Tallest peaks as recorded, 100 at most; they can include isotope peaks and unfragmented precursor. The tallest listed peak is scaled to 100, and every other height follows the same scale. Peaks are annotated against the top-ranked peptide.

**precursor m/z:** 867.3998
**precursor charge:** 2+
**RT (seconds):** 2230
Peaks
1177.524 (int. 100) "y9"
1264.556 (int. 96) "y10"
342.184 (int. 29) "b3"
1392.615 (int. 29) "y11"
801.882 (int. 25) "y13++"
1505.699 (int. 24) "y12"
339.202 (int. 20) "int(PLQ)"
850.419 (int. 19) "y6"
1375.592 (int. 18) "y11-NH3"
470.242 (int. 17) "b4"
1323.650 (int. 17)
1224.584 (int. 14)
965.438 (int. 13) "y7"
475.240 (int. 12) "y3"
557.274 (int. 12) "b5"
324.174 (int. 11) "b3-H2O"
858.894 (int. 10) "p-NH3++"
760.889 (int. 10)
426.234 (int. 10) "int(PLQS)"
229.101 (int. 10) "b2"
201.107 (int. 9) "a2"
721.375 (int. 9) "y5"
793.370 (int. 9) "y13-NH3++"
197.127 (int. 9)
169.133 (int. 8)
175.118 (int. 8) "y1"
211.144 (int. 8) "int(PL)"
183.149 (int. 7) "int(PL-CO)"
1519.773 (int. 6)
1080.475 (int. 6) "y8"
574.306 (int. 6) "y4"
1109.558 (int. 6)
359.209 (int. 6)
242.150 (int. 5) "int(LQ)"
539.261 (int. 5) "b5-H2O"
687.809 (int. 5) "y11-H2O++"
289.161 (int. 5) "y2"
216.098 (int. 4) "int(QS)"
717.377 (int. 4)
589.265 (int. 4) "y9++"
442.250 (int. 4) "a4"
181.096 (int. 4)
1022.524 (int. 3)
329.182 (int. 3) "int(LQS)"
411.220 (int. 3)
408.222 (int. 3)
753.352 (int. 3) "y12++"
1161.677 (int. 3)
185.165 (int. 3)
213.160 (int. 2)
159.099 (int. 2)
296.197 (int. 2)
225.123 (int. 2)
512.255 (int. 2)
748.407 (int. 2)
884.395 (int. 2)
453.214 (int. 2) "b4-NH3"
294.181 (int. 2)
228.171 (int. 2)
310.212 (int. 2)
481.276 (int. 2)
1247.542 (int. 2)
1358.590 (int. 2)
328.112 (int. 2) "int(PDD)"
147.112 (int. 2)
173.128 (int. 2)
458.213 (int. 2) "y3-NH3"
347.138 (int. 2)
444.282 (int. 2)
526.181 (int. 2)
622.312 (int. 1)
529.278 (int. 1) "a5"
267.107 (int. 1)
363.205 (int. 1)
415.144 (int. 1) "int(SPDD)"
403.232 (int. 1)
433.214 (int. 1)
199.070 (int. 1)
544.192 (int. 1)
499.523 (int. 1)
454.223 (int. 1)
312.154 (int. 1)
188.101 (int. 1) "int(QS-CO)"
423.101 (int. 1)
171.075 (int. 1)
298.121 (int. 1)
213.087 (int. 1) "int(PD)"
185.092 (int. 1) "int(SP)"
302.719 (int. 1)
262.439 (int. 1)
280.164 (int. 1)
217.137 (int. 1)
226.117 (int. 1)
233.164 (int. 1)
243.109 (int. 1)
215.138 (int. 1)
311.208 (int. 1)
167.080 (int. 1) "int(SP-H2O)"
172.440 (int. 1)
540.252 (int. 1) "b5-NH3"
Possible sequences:
1. MPLQSPDDEFVWNR	firm, 99%
Modified residues: none
Chemical formula: C77H112N20O24S
Calculated monoisotopic mass: 1732.7879 Da
Error: -1.6 ppm
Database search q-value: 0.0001
Measured neutral mass: 1732.785 Da
Order not shown by the fragments: none

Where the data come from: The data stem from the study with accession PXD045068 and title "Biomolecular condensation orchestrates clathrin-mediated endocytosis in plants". The sample comes from Arabidopsis thaliana. Sample details: strain: PSB-D; material: cell suspension culture. The proteins were cleaved with trypsin. The measurements were made on Q Exactive.